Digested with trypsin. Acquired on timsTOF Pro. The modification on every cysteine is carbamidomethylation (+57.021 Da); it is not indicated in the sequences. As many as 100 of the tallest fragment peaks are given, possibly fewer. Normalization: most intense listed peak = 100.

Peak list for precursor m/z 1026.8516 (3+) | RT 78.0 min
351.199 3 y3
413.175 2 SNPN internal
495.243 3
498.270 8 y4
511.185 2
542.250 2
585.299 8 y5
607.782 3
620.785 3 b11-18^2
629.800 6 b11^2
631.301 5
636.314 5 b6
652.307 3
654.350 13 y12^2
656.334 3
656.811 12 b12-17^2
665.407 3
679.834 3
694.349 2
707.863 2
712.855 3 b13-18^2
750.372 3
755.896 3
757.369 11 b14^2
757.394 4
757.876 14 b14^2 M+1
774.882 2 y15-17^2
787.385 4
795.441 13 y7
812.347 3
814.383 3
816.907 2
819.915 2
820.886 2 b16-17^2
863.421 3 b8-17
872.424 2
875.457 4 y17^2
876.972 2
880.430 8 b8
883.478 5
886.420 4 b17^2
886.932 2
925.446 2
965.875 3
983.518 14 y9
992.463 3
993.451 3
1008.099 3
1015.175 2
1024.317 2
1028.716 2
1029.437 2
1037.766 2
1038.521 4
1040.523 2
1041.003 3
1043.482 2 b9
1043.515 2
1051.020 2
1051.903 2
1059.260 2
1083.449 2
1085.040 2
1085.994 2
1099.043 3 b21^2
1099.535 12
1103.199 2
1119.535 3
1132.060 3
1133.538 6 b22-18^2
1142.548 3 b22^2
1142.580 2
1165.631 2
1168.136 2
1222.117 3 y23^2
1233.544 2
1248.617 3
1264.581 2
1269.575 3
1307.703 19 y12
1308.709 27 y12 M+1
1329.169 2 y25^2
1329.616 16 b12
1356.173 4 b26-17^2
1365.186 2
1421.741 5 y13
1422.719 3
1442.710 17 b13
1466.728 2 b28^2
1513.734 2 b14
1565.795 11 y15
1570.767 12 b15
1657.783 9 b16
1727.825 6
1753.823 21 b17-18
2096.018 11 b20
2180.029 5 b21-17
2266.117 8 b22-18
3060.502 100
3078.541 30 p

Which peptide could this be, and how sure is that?
HVANVDPFYNTALAGSNPNLTSPLSFGFK
Match confidence: high, 99%

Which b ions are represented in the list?
b6, b8, b9, b11, b12, b13, b14, b15, b16, b17, b20, b21, b22 and b28.

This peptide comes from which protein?
Outer membrane protein beta-barrel domain-containing protein (SAMN05444388_104137, A0A1M5MDL2), residues 181 to 209; it is shared, with other genes numbering 1.